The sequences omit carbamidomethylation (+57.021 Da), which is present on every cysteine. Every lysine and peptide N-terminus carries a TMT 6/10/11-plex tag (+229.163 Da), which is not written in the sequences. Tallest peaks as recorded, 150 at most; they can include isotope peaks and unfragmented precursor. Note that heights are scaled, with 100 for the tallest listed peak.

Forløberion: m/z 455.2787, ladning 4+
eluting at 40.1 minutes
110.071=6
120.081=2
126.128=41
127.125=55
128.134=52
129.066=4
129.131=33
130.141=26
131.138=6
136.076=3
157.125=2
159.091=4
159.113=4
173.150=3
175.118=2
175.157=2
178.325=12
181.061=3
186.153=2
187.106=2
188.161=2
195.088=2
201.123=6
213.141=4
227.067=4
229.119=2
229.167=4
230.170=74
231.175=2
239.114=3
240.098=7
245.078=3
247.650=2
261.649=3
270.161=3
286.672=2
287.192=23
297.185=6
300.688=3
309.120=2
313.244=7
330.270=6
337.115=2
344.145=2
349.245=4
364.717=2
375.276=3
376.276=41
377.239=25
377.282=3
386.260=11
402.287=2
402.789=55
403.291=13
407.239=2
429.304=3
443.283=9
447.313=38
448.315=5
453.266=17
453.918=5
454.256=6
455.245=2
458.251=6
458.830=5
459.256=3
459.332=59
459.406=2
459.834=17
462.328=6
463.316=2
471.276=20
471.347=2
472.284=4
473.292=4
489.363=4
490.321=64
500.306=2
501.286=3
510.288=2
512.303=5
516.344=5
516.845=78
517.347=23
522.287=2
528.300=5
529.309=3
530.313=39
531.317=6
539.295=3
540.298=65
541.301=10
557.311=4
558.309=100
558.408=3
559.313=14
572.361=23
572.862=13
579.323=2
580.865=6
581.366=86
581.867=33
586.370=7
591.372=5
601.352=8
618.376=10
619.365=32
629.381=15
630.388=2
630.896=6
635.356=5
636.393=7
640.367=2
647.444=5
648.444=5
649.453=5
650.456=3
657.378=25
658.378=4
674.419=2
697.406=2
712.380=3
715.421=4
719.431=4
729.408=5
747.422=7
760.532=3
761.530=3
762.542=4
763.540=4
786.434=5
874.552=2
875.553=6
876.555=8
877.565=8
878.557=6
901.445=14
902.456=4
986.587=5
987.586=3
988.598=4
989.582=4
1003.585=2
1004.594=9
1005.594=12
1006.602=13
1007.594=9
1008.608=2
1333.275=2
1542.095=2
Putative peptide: GPSSVEDIKAK - near certain
Taxon: Homo sapiens | Stretches of unproven order: P2-S3
Peak identities: 126.128 -> reporter | 127.125 -> reporter | 128.134 -> reporter | 129.131 -> reporter | 130.141 -> reporter | 131.138 -> reporter | 159.113 -> int(SV-28) | 187.106 -> int(SV) | 201.123 -> int(VE-28) | 227.067 -> int(ED-18) | 229.119 -> int(VE) | 230.170 -> intact tag | 231.175 -> intact tag iso1 | 245.078 -> int(ED) | 287.192 -> b1 | 344.145 -> int(VED) | 376.276 -> y1 | 377.282 -> y1 iso1 | 402.789 -> y3^2 | 403.291 -> y3^2 iso1 | 429.304 -> y2-18 | 443.283 -> a3 | 447.313 -> y2 | 448.315 -> y2 iso1 | 453.266 -> b3-18 | 459.332 -> y4^2 | 459.834 -> y4^2 iso1 | 471.276 -> b3 | 471.347 -> int(IK) | 472.284 -> b3 iso1 | 516.845 -> y5^2 | 517.347 -> y5^2 iso1 | 530.313 -> a4 | 531.317 -> a4 iso1 | 540.298 -> b4-18 | 541.301 -> b4-18 iso1 | 558.309 -> b4 | 559.313 -> b4 iso1 | 572.361 -> y6-18^2 | 572.862 -> y6-18^2 iso1 | 581.366 -> y6^2 | 581.867 -> y6^2 iso1 | 629.381 -> a5 | 630.388 -> a5 iso1 | 630.896 -> y7^2 | 657.378 -> b5 | 658.378 -> b5 iso1 | 674.419 -> y8^2 | 715.421 -> int(EDIK) | 901.445 -> b7 | 902.456 -> b7 iso1

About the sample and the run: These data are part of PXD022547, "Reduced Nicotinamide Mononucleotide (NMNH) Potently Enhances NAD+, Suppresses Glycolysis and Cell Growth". The sample material stems from Homo sapiens. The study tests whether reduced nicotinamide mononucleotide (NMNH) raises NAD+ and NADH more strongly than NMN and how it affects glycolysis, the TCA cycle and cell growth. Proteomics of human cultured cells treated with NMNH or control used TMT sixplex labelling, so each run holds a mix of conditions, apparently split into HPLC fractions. Experimental condition: material: cultured cells. Proteolysis was carried out with trypsin. Acquired on Orbitrap Fusion Lumos with HCD.